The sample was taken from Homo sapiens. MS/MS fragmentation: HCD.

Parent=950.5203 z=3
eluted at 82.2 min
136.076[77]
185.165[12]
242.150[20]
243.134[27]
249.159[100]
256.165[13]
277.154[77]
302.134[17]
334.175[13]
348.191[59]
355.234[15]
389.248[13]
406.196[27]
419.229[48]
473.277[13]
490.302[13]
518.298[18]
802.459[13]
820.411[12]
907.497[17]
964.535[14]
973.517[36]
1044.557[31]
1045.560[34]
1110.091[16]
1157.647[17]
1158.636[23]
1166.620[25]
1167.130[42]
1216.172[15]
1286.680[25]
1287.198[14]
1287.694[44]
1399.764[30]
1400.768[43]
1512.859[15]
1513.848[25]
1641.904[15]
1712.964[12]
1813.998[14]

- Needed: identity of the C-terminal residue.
  It is lysine (K).

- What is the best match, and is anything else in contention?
  YLAAVLEYLTAEILELAGNAARDNKK
Confidence in the match: 99%

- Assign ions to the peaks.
  y3 (389.25); y7 (802.46); y9 (973.52); y10 (1044.56); y11 (1157.65); y12 (1286.68); y13 (1399.76); y14 (1512.86); y15 (1641.90); y17 (1814.00); y17^2 (907.50); y19^2 (1045.56); y20^2 (1110.09); y21^2 (1166.62); y22^2 (1216.17); y24^2 (1287.20); b2 (277.15); b3 (348.19); b4 (419.23); b5 (518.30); a2 (249.16); a5 (490.30); int. AAV (242.15); int. LE (243.13); int. LAA (256.17); int. TAE (302.13); int. LAAV (355.23); int. LEY (406.20); Imm-Y (136.08); y21^2 isotope (1167.13); y13 isotope (1400.77)

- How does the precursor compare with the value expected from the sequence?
  The calculated m/z equals 950.5184; accordingly, the error equals +2.0 ppm.

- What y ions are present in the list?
  y3, y7, y9, y10, y11, y12, y13, y14, y15, y17, y19, y20, y21, y22 and y24.